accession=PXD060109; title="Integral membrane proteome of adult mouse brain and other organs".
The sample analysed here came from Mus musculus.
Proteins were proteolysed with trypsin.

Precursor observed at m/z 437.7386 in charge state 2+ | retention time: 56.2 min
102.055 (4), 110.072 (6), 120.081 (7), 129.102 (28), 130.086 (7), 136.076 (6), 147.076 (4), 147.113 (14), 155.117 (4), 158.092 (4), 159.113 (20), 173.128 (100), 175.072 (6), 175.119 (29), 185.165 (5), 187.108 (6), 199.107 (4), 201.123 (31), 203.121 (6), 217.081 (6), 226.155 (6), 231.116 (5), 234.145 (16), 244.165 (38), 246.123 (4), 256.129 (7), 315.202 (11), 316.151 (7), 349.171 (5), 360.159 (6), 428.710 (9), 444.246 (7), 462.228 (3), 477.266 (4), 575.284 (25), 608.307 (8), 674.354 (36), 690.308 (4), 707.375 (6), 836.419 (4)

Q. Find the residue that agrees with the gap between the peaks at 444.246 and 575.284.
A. The match is methionine (M): gap 131.038, residue mass 131.040.

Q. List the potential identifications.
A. SLVMEAPK
Confidence in the match: confident, 99%
Also possible: none

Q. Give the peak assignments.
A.
y1 147.113
y2 244.165
y3 315.202
y4 444.246
y5 575.284
y6 674.354
b2 201.123
y1-H2O 129.102
y1-NH3 130.086
y2-H2O 226.155
a2 173.128
int. VM-CO 203.121
int. VM 231.116
int. VME 360.159
imm(E) 102.055
Probably mixed in: ISSVSEVMKDSK (3+), giving y2 234.145, y3 349.171, y4 477.266, y5 608.307, y6 707.375, y7 836.419